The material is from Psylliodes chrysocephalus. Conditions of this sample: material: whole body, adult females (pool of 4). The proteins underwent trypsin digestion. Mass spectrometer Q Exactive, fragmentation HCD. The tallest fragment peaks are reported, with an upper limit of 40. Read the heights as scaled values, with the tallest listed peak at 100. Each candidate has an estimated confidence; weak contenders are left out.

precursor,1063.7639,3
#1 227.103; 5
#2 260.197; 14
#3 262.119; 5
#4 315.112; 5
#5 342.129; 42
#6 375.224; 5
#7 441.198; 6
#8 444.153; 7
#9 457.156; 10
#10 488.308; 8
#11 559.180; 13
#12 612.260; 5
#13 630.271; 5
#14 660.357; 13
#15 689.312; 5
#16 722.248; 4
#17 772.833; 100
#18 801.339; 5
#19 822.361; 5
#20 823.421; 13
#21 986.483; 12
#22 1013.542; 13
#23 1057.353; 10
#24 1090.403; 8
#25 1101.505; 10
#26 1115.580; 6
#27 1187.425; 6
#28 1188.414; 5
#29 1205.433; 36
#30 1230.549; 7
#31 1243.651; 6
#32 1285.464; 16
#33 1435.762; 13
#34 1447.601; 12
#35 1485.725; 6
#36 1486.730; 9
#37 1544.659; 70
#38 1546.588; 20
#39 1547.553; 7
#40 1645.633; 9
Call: IGDADGTGNC(cam)EDPEDVPGC(cam)EDYYGDLDLK [99%]
Modified residues: carbamidomethylation on C10 and carbamidomethylation on C19; Calculated monoisotopic mass: 3188.2710 Da; Intensity explained: 82%; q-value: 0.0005; From protein: Chitin-binding type-2 domain-containing protein (PSYICH_LOCUS14834, A0A9P0GFN5); Protein positions: 199-227; Protein's organism: Psylliodes chrysocephalus; Measured neutral mass: 3188.270 Da; Residues whose order the peaks leave open: I1-T7, G8-N9, C10-E11, P13-D15, G18-C19, G24-D25, L28-K29
Matched peaks:
260.197 → y2
375.224 → y3
488.308 → y4
660.357 → y6
823.421 → y7
986.483 → y8
1101.505 → y9
1230.549 → y10
1447.601 → y12
1544.659 → y13
772.833 → y13^2
822.361 → y14^2
630.271 → b7
801.339 → b9
1090.403 → b11
1205.433 → b12
1645.633 → b16
612.260 → b7-H2O
1187.425 → b12-H2O
1188.414 → b12-NH3
1285.464 → b13-NH3
227.103 → internal PE
315.112 → internal PGC(cam)
342.129 → internal EDP
441.198 → internal PEDV
444.153 → internal PGC(cam)E
457.156 → internal DPED
559.180 → internal PGC(cam)ED
722.248 → internal PGC(cam)EDY